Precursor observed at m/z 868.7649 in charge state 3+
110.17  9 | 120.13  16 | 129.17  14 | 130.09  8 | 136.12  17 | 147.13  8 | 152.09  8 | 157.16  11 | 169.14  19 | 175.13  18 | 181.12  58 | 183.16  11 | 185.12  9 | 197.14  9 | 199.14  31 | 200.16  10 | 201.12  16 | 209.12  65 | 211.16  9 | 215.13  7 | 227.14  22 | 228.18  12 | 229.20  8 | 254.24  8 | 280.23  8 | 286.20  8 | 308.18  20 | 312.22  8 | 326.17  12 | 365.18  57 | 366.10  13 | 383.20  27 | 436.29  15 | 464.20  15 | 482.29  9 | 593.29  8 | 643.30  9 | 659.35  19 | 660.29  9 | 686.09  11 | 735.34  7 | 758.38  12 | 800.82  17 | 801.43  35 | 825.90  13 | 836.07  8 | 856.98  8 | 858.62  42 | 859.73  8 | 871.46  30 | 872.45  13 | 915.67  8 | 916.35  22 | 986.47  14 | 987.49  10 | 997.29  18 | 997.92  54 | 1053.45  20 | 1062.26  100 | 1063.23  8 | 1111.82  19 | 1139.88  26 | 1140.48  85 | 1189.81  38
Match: (ac)-SPVGVEYDDTERLDDLVSAVNIR
Est. probability: 0.75
Alternative assignments: none
Neutral mass: 2603.273 Da
Annotation: 130.09 -> b1; 136.12 -> immonium Y; 157.16 -> y1-18; 175.13 -> y1; 199.14 -> a2; 209.12 -> b2-18; 227.14 -> b2; 308.18 -> b3-18; 326.17 -> b3; 365.18 -> b4-18; 366.10 -> b4-18 13C; 383.20 -> b4; 436.29 -> y8^2; 464.20 -> b5-18; 482.29 -> b5; 593.29 -> b6-18; 659.35 -> y6; 660.29 -> y6 13C; 686.09 -> y12^2; 758.38 -> y7; 801.43 -> y14^2; 825.90 -> y22^3; 858.62 -> y15^2; 871.46 -> y8; 872.45 -> y8 13C; 916.35 -> y16^2; 986.47 -> y9 or b9-18; 997.92 -> y17^2; 1062.26 -> y18^2; 1111.82 -> y19^2; 1140.48 -> y20^2; 1189.81 -> y21^2

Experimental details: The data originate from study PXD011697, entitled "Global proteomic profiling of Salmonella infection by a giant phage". Organism of origin: Salmonella phage SPN3US. Sample conditions: material: cells; medium: M9CA medium with glucose. Digestion of the proteins employed trypsin. Acquired on Orbitrap Fusion Lumos. Fragment tolerance: 0.5 m/z.